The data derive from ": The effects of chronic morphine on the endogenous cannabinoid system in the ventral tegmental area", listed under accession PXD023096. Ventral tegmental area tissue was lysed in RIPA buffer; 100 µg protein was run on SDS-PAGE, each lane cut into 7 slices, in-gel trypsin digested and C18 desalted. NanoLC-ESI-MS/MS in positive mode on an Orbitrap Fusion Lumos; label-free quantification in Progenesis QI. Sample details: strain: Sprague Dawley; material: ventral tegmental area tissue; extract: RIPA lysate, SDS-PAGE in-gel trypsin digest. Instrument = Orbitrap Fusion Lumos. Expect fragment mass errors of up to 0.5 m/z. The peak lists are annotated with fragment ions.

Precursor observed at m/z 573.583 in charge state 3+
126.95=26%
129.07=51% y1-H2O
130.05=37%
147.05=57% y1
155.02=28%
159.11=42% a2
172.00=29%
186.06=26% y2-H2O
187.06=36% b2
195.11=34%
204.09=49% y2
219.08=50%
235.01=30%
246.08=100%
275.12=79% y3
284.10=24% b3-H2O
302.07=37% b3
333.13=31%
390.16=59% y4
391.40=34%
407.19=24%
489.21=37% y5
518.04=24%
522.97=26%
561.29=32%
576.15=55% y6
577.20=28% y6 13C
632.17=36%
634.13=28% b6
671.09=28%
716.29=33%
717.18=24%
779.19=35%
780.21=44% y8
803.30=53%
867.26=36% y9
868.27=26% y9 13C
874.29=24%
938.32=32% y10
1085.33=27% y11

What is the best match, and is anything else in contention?
VSDFGQM[+15.9949]ASGM[+15.9949]SVDAGK (almost certain, 99%)

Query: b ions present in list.
b2, b3 and b6.

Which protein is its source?
Microtubule-associated protein 2 (Map2, P15146), residues 1057 to 1073.

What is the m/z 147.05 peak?
The signal at m/z 147.05 is annotated y1: the last residue (K), charge 1+.

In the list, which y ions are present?
y1, y2, y3, y4, y5, y6, y8, y9, y10 and y11.